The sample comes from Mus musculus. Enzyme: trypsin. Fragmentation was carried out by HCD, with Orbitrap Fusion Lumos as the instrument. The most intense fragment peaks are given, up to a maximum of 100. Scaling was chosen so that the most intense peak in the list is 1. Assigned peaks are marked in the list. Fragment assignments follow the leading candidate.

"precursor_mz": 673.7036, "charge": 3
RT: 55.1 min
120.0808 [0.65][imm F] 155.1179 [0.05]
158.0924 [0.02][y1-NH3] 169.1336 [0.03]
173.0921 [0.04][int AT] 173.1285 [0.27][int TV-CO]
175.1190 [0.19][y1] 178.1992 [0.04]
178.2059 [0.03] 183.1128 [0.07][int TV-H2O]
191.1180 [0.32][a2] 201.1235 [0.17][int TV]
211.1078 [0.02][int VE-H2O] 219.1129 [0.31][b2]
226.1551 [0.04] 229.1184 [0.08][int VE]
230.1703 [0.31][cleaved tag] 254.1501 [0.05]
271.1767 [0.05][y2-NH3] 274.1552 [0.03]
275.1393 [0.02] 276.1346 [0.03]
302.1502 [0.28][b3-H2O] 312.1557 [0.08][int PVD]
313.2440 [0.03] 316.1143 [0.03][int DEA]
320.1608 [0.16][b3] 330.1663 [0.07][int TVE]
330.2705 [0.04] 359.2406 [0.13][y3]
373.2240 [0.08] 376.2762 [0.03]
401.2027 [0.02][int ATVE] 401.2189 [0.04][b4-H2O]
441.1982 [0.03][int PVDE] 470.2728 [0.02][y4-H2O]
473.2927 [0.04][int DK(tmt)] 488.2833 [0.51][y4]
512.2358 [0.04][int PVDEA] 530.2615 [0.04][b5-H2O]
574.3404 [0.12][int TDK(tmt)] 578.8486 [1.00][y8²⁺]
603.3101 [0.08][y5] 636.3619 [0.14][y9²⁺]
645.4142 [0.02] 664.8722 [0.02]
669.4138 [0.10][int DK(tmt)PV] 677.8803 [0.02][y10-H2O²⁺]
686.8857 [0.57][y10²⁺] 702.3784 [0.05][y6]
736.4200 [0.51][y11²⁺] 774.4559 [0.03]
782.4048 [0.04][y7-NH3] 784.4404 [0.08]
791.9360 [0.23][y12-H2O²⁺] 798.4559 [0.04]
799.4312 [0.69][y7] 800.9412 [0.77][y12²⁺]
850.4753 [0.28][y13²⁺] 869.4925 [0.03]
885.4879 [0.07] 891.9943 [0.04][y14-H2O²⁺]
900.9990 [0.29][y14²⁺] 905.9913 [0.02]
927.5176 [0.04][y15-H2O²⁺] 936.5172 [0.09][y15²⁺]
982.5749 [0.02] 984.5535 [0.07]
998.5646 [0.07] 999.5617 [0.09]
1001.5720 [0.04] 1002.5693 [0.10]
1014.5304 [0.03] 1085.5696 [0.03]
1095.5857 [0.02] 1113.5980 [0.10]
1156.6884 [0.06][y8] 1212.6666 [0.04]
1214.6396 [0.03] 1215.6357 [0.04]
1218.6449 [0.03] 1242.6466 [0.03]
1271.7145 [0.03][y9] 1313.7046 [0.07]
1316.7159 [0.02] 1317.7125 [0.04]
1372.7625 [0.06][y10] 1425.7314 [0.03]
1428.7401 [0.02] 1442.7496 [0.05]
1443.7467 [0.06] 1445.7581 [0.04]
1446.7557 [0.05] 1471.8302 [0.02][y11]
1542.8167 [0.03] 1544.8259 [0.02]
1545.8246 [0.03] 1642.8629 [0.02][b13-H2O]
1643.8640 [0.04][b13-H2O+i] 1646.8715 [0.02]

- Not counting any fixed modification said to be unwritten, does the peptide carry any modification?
  Yes. On the peptide: a TMT 6/10/11-plex tag on K9.

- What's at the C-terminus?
  That is arginine (R).

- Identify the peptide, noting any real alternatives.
  FATVEVTDK(tmt)PVDEALR
Assignment confidence: 99%
Other contenders: none in contention

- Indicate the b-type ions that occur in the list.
  b2 and b3.